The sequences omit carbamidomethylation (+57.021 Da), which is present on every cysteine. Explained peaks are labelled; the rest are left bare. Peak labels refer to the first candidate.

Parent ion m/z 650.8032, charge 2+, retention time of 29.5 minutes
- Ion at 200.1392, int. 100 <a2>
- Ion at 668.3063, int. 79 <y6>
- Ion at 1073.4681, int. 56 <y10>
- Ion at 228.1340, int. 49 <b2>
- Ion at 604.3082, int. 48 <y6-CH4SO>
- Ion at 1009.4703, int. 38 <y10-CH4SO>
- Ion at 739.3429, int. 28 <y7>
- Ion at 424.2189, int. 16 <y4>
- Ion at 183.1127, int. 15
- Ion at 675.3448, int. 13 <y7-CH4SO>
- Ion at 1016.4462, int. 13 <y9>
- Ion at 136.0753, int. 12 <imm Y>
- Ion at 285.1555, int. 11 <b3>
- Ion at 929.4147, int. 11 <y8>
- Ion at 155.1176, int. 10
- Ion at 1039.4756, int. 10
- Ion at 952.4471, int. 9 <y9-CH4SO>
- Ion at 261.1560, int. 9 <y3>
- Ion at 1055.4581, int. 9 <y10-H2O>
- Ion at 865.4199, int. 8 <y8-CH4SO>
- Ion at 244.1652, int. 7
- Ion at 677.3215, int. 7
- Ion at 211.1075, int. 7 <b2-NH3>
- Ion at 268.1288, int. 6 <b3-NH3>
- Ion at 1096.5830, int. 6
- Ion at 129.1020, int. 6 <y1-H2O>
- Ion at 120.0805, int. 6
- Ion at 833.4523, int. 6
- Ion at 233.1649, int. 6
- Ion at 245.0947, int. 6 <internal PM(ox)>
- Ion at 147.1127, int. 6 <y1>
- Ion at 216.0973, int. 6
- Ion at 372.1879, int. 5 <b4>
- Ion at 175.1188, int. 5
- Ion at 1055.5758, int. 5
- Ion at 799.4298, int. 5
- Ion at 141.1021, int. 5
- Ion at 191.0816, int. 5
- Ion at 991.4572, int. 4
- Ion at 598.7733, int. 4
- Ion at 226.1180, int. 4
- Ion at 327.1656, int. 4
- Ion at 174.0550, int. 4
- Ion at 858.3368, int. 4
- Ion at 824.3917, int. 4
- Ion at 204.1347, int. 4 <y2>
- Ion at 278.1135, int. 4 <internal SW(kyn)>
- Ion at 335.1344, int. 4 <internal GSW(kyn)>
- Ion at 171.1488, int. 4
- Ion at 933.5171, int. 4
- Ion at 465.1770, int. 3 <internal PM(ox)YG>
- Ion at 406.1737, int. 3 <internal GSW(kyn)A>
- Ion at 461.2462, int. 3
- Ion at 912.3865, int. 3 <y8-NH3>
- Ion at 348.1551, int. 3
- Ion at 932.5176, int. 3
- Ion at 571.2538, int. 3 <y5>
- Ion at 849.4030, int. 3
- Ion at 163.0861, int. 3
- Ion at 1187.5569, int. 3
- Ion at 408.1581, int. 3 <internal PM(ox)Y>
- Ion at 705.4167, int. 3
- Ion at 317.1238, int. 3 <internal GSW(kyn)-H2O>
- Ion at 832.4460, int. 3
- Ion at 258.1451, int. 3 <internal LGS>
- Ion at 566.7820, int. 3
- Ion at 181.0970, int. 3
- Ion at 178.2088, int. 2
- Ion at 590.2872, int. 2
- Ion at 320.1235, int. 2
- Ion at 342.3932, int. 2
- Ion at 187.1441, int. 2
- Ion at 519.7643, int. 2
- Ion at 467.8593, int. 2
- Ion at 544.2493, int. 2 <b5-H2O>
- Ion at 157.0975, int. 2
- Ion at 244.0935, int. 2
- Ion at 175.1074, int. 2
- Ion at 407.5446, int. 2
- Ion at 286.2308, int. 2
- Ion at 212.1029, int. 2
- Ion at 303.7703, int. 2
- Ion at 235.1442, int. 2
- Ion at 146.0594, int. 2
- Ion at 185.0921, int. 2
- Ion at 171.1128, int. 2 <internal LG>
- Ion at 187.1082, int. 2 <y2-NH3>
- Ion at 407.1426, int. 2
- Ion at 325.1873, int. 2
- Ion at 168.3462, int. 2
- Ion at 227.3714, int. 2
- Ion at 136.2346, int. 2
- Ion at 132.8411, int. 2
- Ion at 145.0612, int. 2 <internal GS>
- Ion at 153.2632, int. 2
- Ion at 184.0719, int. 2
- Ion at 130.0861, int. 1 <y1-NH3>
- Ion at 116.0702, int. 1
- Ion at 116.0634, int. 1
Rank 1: NLGSW(kyn)APM(ox)YGGK
Estimated confidence: 90%
Elemental formula: C57H85N15O18S | Calculated monoisotopic mass: 1299.5918 Da | Precursor mass error: +0.1 ppm | Share of listed intensity explained: 72% | Organism: Flavobacterium johnsoniae | Order not fixed by the main ion series: N1-L2

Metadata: The sample under study is from Flavobacterium johnsoniae UW101. Recorded for this sample: strain: UW101; extract: SDS-PAGE gel bands, trypsin digest. Protein digestion was performed with trypsin. Recorded on Orbitrap Fusion Lumos.